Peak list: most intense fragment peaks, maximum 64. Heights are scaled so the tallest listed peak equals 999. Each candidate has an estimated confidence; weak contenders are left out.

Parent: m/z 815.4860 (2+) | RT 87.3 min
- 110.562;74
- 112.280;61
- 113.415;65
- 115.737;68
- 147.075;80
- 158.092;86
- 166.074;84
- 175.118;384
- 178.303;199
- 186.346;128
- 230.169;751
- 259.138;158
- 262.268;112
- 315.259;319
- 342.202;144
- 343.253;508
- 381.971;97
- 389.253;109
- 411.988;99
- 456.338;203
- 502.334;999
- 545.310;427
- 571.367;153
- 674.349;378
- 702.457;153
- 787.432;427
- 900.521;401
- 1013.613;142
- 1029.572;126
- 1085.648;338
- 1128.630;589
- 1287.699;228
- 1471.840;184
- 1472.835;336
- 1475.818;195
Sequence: [+229.1629]-LSDEILIDILTR
Estimated confidence: confident, 99%
Formula: C70[13C]4H129N16[15N]O23; Theoretical neutral mass: 1628.9552 Da; Cleavages seen: 9 of 11; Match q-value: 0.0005; Source protein: Hexokinase-1 (Hk1, P17710); Location: 87-98; Taxon: Mus musculus; Neutral mass: 1628.957 Da; Residues whose order the peaks leave open: S2-D3, L10-T11
Annotated peaks: 175.118 -> y1+, 389.253 -> y3+, 502.334 -> y4+, 1085.648 -> y9+, 1287.699 -> y11+, 343.253 -> b1+, 545.310 -> b3+, 674.349 -> b4+, 787.432 -> b5+, 900.521 -> b6+, 1013.613 -> b7+, 1128.630 -> b8+, 158.092 -> y1-NH3+, 259.138 -> y2-NH3+, 315.259 -> a1+, 342.202 -> internal LID, 230.169 -> tag ion

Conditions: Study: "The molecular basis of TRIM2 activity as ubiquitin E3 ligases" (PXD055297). Species listed for the study: Homo sapiens and Mus musculus. Recorded for this sample: method: TMT isobaric labelling, high pH reversed-phase fractionation, nanoLC-MS/MS DDA; fraction: fraction 3. Protein digestion was performed with trypsin. Fragmentation by HCD.